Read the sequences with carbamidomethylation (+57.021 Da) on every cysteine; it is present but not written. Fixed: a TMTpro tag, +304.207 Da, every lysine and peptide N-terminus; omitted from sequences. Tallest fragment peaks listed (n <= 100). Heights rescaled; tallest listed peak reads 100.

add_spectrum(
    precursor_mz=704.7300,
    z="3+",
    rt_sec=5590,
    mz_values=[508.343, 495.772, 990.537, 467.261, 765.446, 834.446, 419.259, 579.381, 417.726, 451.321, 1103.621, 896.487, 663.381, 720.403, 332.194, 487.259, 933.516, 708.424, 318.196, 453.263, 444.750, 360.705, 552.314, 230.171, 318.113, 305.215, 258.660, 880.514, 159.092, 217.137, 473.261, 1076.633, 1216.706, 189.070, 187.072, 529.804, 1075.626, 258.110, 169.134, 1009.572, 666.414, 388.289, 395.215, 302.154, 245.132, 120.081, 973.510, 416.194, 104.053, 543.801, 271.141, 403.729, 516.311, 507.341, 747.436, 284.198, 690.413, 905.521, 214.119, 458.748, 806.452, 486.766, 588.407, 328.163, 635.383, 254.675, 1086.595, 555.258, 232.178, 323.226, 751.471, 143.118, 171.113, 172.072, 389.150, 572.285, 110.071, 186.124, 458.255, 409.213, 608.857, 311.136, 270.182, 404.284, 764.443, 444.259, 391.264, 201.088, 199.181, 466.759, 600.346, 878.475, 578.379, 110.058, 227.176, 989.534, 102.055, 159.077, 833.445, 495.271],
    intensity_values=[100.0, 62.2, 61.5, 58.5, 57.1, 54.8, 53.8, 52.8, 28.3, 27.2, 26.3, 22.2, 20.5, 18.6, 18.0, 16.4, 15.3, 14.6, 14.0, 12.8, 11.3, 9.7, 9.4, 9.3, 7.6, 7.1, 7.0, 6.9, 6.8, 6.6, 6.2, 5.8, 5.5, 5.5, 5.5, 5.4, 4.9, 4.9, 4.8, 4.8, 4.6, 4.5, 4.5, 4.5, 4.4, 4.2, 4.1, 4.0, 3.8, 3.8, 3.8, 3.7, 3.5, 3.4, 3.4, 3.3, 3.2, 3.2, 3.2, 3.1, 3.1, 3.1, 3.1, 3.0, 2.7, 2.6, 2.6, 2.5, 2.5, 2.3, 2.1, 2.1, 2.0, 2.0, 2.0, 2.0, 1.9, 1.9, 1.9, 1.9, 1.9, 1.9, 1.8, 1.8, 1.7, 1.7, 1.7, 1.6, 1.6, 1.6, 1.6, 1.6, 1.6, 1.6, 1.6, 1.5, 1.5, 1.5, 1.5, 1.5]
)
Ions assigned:
451.321	y1
508.343	y2
254.675	y2²⁺
579.381	y3
708.424	y4
765.446	y5
896.487	y6
1009.572	y7
419.259	b1
516.311	b2
663.381	b3
720.403	b4
834.446	b5
933.516	b6
990.537	b7
1103.621	b8
1216.706	b9
690.413	y4-H2O
747.436	y5-H2O
878.475	y6-H2O
973.510	b7-NH3
1086.595	b8-NH3
391.264	a1
635.383	a3
806.452	a5
905.521	a6
1075.626	a8
143.118	internal GL-CO
159.077	internal GE-CO
171.113	internal GL
172.072	internal GN
186.124	internal NV-CO
187.072	internal GE
189.070	internal MG
199.181	internal LL-CO
201.088	internal EA
214.119	internal NV
217.137	internal LM-CO
227.176	internal LL
245.132	internal LM
258.110	internal GEA
270.182	internal VGL
271.141	internal GNV
284.198	internal GLL
302.154	internal LMG
318.113	internal MGE
328.163	internal GNVG
389.150	internal MGEA
416.194	internal PFGN
572.285	internal PFGNVG
102.055	immonium E
104.053	immonium M
120.081	immonium F
305.215	tag ion
1076.633	a8 13C
Top hit: NPFGNVGLLMGEAGK
Estimated probability: 0.99
Could also be: none
Modifications: only the fixed ones
Calculated mass: 2111.1694 Da
Precursor mass error: -0.6 ppm
Explained intensity: 65%
Bond coverage: 14 of 14
Protein match: Very long-chain specific acyl-CoA dehydrogenase, mitochondrial (Acadvl, P50544)
Neutral mass: 2111.168 Da
Residues whose order the peaks leave open: none

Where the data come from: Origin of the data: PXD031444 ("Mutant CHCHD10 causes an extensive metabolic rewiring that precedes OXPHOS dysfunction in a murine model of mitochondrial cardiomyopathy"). Sample from Mus musculus. Sample details: material: heart. Protease for the digest: trypsin. The mass spectrometer used was Orbitrap Fusion Lumos, with HCD as the fragmentation method.